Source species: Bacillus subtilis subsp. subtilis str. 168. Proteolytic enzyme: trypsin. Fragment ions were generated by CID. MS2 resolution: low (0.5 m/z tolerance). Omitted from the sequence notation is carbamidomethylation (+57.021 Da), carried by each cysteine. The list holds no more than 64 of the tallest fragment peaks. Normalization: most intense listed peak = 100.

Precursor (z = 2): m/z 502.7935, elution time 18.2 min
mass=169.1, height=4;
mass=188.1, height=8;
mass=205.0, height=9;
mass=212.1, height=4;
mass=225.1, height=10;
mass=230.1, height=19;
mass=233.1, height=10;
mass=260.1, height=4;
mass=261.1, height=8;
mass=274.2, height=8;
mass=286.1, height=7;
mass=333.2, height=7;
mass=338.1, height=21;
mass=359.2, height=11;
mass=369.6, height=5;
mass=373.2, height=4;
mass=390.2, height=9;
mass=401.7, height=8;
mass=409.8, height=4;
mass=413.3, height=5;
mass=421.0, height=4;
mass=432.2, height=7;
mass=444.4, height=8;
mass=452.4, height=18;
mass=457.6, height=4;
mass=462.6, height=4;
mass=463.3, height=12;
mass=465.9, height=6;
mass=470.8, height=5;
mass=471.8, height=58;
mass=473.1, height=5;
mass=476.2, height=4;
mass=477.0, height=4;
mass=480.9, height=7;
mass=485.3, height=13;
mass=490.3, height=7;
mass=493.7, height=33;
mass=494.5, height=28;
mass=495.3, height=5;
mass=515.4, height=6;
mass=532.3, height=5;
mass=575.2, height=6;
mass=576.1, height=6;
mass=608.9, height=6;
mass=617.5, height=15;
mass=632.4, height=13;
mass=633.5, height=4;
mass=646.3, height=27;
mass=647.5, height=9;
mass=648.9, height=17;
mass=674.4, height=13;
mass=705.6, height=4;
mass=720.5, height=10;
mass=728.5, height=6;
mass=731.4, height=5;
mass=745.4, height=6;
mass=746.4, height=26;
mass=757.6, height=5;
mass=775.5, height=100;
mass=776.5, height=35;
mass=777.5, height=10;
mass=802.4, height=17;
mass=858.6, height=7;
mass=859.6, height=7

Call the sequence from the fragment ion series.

Precursor neutral mass is 1003.572 Da (m/z 502.7935, charge state 2+).

The y-ion series, read from the C-terminus, with a start of 19.018 (water plus a proton):
y2 260.1: +241.1 = a gap that could be K/Q + L/I
y3 373.2: +113.1 = L/I
y4 444.4: +71.2 = A
y5 515.4: +71.0 = A
y6 646.3: +130.9 = M
y7 775.5: +129.2 = E
Last y ion to MH+: 229.1 = a gap that could be D + N, or K/Q + T

b ions: N-terminus first, starting mass one proton (1.007):
b2 230.1: +229.1 = a gap that could be D + N, or K/Q + T
b3 359.2: +129.1 = E
b4 490.3: +131.1 = M
b6 632.4: +142.1 = possibly A + A
b7 745.4: +113.0 = L/I
b8 858.6: +113.2 = L/I
The gap from the last b ion to the whole peptide (MH+, less water) is 128.0, which corresponds to K/Q

Partial sequence: (229.1 Da)EMAALL(K/Q). Mass does not tell L from I, so L stands for either.

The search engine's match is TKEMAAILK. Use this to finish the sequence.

TK weighs 229.143, for the gap of 229.1.
Peptide mass: 1003.574 Da (calculated).

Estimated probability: 99%
Peak assignments: 212.1 is b2-H2O, 230.1 is b2, 260.1 is y2, 359.2 is b3, 373.2 is y3, 444.4 is y4, 452.4 is y8²⁺, 473.1 is b4-NH3, 490.3 is b4, 493.7 is prec-H2O²⁺, 515.4 is y5, 632.4 is b6, 633.5 is b6 isotope, 646.3 is y6, 647.5 is y6 isotope, 745.4 is b7, 775.5 is y7, 776.5 is y7 isotope, 858.6 is b8